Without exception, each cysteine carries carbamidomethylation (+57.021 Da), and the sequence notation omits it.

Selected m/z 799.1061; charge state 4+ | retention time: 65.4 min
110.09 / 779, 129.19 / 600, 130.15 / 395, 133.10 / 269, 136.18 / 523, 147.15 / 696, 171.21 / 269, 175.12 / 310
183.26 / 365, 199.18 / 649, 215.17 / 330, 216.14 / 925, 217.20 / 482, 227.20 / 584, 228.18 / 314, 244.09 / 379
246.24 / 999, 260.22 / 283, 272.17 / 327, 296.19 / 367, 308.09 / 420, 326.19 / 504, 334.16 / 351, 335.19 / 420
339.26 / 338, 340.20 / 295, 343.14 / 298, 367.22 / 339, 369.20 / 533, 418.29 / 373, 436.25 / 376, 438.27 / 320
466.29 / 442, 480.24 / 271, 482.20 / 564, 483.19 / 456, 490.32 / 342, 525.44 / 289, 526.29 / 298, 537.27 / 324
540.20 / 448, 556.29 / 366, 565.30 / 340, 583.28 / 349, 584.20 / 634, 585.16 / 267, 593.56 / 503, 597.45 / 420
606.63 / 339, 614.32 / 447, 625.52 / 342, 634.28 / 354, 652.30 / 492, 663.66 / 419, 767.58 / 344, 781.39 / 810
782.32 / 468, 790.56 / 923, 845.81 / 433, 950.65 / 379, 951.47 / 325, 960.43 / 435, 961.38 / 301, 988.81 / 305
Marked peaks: 147.15 y1, 246.24 y2, 418.29 y4, 614.32 y6, 960.43 y10, 845.81 y16^2, 950.65 y18^2, 634.28 y18^3, 308.09 b2, 436.25 b3, 583.28 b4, 490.32 b8^2, 343.14 y3-H2O, 133.10 a1, 110.09 Imm-H, 136.18 Imm-Y, 961.38 y10 iso1
First choice: CM[+15.9949]QM[+15.9949]AMHGVDTPIDYLNSHGTSTPVGDVK
Posterior probability: 0.80
Other possibilities: CM[+15.9949]QMAM[+15.9949]HGVDTPIDYLNSHGTSTPVGDVK (confidence 0.20)
The doubt is over which residue is modified.
Neutral mass: 3192.395 Da

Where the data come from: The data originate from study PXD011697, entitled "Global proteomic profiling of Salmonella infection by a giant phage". The biological source of the sample is Salmonella phage SPN3US. The sample: material: cells; medium: M9CA medium with glucose. Proteolytic enzyme: trypsin. The data come from Orbitrap Fusion Lumos. MS2 resolution: low (0.5 m/z tolerance).